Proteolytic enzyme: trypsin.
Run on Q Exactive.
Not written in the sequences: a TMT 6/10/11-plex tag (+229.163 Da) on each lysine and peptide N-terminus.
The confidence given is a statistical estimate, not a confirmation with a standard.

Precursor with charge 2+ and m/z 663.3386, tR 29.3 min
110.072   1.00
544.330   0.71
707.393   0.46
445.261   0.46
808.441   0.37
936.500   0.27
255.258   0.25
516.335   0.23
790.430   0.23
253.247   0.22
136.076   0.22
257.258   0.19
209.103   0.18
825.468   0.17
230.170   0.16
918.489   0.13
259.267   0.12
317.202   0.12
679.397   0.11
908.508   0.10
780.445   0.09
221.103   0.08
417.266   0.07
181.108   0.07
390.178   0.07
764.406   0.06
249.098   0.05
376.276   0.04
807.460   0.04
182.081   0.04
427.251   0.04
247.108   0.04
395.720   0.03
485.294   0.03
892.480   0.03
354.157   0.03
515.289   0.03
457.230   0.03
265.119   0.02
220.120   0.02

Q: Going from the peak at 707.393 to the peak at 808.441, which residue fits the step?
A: The step is 101.048; threonine (T) has residue mass 101.048 and matches it.

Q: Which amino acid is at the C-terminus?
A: Tyrosine, symbol Y.

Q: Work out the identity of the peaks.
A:
- 110.072: Imm-H
- 136.076: Imm-Y
- 181.108: internal-HA-CO
- 182.081: y1+
- 209.103: internal-HA
- 230.170: tag ion
- 247.108: internal-YT-H2O
- 265.119: internal-YT
- 317.202: b1+
- 390.178: y3+
- 417.266: a2+
- 427.251: b2-H2O+
- 445.261: b2+
- 516.335: a3+
- 544.330: b3+
- 679.397: a4+
- 707.393: b4+
- 780.445: a5+
- 790.430: b5-H2O+
- 808.441: b5+
- 908.508: a6+
- 918.489: b6-H2O+
- 936.500: b6+

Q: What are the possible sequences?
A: SQVYTQHAY, confident, 99%

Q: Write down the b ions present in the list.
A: b1, b2, b3, b4, b5 and b6.